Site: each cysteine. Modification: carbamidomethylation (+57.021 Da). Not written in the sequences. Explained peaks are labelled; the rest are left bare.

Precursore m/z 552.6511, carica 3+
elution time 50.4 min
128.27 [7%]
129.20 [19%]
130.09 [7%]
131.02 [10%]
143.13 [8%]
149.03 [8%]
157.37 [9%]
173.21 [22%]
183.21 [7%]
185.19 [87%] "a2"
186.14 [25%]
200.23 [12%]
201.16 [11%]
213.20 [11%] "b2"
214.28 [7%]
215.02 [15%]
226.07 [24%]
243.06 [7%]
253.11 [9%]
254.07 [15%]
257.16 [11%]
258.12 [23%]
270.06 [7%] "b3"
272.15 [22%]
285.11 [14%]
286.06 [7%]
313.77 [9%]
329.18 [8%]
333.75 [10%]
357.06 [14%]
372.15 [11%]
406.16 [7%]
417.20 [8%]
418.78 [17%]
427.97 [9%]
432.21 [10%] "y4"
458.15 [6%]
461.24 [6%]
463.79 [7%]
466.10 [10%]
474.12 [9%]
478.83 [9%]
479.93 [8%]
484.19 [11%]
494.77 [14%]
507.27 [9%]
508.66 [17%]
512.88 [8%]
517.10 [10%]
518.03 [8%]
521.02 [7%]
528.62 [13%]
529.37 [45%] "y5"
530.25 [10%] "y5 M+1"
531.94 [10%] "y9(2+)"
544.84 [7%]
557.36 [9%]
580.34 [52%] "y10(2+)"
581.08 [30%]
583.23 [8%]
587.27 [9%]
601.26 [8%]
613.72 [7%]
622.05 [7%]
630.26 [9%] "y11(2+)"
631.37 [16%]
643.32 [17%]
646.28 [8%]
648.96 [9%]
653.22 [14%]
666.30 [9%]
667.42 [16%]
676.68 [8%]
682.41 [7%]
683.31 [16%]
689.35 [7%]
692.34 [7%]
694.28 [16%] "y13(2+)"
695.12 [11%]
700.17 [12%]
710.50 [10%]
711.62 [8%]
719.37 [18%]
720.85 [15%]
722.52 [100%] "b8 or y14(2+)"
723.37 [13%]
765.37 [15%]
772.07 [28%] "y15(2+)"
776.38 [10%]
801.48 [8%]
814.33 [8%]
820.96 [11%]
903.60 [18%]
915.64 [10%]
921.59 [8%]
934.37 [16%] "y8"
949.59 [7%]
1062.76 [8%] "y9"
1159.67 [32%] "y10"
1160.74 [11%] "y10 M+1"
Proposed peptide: IVGGAVPKEYIPGVEK, probability 99%
Mods: none
Chemical formula: C77H126N18O22
Theoretical neutral mass: 1654.9294 Da
Protein match: Elongation factor G (fusA, A9W4P8)
Organism: Methylorubrum extorquens
Precursor neutral mass: 1654.931 Da
Stretches of unproven order: G4-A5, E9-I11, G13-K16

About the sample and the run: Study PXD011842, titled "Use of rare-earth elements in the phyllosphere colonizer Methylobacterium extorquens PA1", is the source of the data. Source species: Methylorubrum extorquens PA1. Experimental condition: strain: PA1; material: bacterial cells. Proteolysis was carried out with trypsin. Instrument = Orbitrap Fusion; fragmentation = HCD. Fragment tolerance: 0.5 m/z.